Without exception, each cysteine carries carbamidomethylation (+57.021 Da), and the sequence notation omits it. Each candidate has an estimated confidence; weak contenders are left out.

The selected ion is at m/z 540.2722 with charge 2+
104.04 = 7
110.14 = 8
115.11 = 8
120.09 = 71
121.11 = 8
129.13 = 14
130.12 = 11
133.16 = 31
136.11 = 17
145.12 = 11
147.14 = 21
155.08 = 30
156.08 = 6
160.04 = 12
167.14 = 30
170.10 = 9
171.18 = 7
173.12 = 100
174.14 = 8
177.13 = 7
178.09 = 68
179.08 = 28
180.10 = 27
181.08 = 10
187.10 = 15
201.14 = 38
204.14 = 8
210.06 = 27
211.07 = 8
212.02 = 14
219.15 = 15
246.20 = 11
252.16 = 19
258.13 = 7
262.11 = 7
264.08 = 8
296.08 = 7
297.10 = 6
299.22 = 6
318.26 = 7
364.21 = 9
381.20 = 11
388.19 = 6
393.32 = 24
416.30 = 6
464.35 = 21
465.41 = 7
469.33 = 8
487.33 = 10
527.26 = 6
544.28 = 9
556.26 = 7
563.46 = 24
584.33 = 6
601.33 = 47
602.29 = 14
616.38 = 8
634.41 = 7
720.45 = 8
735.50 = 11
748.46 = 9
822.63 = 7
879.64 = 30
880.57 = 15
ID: AEGSGDVAFVK (99%)
Molecular formula: C47H74N12O17
Monoisotopic mass: 1078.5295 Da
Error: +0.3 ppm
Backbone bonds with an ion: 8 of 10
Precursor neutral mass: 1078.530 Da
Peptide ends: one end was not made by the enzyme
Peak identities:
104.04 = 7 "?"
110.14 = 8 "?"
115.11 = 8 "?"
120.09 = 71 "F immonium"
121.11 = 8 "?"
129.13 = 14 "y1-H2O"
130.12 = 11 "?"
133.16 = 31 "?"
136.11 = 17 "?"
145.12 = 11 "?"
147.14 = 21 "y1"
155.08 = 30 "?"
156.08 = 6 "?"
160.04 = 12 "?"
167.14 = 30 "?"
170.10 = 9 "?"
171.18 = 7 "?"
173.12 = 100 "a2"
174.14 = 8 "?"
177.13 = 7 "?"
178.09 = 68 "?"
179.08 = 28 "?"
180.10 = 27 "?"
181.08 = 10 "?"
187.10 = 15 "?"
201.14 = 38 "b2"
204.14 = 8 "?"
210.06 = 27 "?"
211.07 = 8 "?"
212.02 = 14 "?"
219.15 = 15 "?"
246.20 = 11 "y2"
252.16 = 19 "?"
258.13 = 7 "b3"
262.11 = 7 "?"
264.08 = 8 "?"
296.08 = 7 "?"
297.10 = 6 "?"
299.22 = 6 "?"
318.26 = 7 "?"
364.21 = 9 "?"
381.20 = 11 "?"
388.19 = 6 "?"
393.32 = 24 "y3"
416.30 = 6 "?"
464.35 = 21 "y4"
465.41 = 7 "y4 isotope"
469.33 = 8 "?"
487.33 = 10 "?"
527.26 = 6 "?"
544.28 = 9 "?"
556.26 = 7 "?"
563.46 = 24 "y5"
584.33 = 6 "?"
601.33 = 47 "?"
602.29 = 14 "?"
616.38 = 8 "b7"
634.41 = 7 "?"
720.45 = 8 "?"
735.50 = 11 "y7"
748.46 = 9 "?"
822.63 = 7 "y8"
879.64 = 30 "y9"
880.57 = 15 "y9 isotope"

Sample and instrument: Enzyme used for proteolysis: trypsin. Fragmentation mode: HCD. Expect fragment mass errors of up to 0.5 m/z.